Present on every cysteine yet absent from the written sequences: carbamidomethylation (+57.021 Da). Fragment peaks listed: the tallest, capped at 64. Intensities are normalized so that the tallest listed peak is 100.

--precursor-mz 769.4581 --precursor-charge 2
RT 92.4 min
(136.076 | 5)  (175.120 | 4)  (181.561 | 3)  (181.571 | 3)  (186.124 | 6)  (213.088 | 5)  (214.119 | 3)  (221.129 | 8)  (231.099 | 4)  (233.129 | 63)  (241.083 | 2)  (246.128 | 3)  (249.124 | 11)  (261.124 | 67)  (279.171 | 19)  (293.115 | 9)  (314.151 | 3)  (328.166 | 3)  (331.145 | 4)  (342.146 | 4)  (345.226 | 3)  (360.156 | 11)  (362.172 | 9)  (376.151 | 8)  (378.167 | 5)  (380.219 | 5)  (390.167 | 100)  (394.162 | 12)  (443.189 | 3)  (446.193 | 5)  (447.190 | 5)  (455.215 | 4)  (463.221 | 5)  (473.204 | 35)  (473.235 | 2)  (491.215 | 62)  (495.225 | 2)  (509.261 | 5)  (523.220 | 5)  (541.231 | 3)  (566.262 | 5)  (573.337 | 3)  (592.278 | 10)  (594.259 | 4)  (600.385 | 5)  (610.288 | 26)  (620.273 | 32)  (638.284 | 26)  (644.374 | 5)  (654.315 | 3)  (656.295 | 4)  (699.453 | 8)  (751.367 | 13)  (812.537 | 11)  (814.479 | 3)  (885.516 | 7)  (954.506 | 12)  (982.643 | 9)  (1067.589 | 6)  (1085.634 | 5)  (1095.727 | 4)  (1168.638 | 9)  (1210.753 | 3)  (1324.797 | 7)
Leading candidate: NVNDLK[Acetyl]IVLQALR
Estimated probability: 0.90
Molecular formula: C68H120N20O20; Mass error: +1.9 ppm; Explained intensity: 8%; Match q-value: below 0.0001; Protein: Inositol hexakisphosphate and diphosphoinositol-pentakisphosphate kinase (VIP1, Q06685); Protein positions: 581-593; Measured neutral mass: 1536.902 Da; Order not shown by the fragments: N1-V2, L9-L12
Peak annotations: 175.120 is y1 | 600.385 is y5 | 699.453 is y6 | 812.537 is y7 | 982.643 is y8 | 1095.727 is y9 | 1210.753 is y10 | 1324.797 is y11 | 214.119 is b2 | 443.189 is b4 | 186.124 is a2

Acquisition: Sample origin: Saccharomyces cerevisiae. Bead-beating lysis, reduction/alkylation, LysC digestion (or Sulfo-NHS acetylation plus trypsin for Lys variants), C18 stage-tip desalting; C18 nanoLC 95-min gradient, Orbitrap Eclipse data-dependent HCD MS/MS. Enzyme used for proteolysis: trypsin. The spectra come from Orbitrap Eclipse, and fragmentation was by HCD.